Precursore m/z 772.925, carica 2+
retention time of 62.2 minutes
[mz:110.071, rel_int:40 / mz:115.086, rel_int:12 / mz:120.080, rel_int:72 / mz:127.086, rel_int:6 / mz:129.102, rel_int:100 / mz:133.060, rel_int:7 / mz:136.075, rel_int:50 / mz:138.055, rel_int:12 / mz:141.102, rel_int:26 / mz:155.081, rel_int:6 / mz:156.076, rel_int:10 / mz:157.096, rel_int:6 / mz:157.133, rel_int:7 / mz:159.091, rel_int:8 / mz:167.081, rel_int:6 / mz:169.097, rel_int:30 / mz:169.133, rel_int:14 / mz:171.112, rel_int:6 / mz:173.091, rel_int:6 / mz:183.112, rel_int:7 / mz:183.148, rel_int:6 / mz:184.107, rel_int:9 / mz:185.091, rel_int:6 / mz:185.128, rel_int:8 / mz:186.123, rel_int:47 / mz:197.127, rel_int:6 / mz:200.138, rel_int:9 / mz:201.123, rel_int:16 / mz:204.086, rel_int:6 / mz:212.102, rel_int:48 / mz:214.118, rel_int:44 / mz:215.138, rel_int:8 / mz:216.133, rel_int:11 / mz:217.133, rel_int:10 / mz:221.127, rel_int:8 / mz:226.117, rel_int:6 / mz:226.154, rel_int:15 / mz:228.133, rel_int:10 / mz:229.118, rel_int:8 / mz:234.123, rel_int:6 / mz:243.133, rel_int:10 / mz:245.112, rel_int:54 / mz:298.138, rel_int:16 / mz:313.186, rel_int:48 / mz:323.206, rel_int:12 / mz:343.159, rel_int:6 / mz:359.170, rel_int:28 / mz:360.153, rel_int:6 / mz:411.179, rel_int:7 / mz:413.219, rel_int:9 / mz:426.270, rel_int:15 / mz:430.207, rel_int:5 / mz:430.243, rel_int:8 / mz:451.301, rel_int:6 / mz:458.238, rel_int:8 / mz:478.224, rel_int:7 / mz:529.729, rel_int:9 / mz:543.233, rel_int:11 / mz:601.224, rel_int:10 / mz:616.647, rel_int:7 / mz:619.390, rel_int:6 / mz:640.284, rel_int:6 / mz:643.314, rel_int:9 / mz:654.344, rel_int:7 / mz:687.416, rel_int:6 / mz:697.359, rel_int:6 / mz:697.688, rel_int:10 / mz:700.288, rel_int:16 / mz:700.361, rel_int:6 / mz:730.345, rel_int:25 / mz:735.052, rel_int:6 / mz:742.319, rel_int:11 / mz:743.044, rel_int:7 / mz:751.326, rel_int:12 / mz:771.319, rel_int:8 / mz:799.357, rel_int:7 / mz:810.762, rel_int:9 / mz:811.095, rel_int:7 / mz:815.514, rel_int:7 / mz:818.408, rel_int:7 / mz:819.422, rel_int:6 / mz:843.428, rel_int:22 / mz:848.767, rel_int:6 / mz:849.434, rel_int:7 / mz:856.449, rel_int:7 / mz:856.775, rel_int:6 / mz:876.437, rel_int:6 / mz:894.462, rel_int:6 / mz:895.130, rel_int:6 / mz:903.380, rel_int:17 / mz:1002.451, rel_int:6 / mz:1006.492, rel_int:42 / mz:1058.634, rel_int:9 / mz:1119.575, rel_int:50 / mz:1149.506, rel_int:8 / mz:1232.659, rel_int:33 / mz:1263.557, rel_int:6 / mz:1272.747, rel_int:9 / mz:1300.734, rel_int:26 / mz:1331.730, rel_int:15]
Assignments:
| m/z | ion |
|---|---|
| 245.112 | y2+ |
| 643.314 | y6+ |
| 730.345 | y7+ |
| 843.428 | y8+ |
| 1006.492 | y9+ |
| 1119.575 | y10+ |
| 1232.659 | y11+ |
| 1331.730 | y12+ |
| 214.118 | b2+ |
| 313.186 | b3+ |
| 426.270 | b4+ |
| 1058.634 | b9+ |
| 1300.734 | b12+ |
| 186.123 | a2+ |
| 1272.747 | a12+ |
| 136.075 | Y immonium |
Match: NVVIIYLSRAGNPE
Probability correct: 0.99
Monoisotopic mass: 1543.8358 Da
Share of listed intensity explained: 34%
Backbone bonds with an ion: 9 of 13
From protein: Immunoglobulin superfamily containing leucine-rich repeat protein (ISLR, O14498)
Location: 384-397
Observed mass: 1543.835 Da

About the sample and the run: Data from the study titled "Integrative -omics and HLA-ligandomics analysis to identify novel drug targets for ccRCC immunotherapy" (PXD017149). Derived from Homo sapiens. Experimental condition: material: tumor tissue; clinical group: clear cell renal cell carcinoma; extract: HLA class II peptides (Tü39 and L243 immunoprecipitation). Protease digestion: not performed. Measured on LTQ Orbitrap (HCD).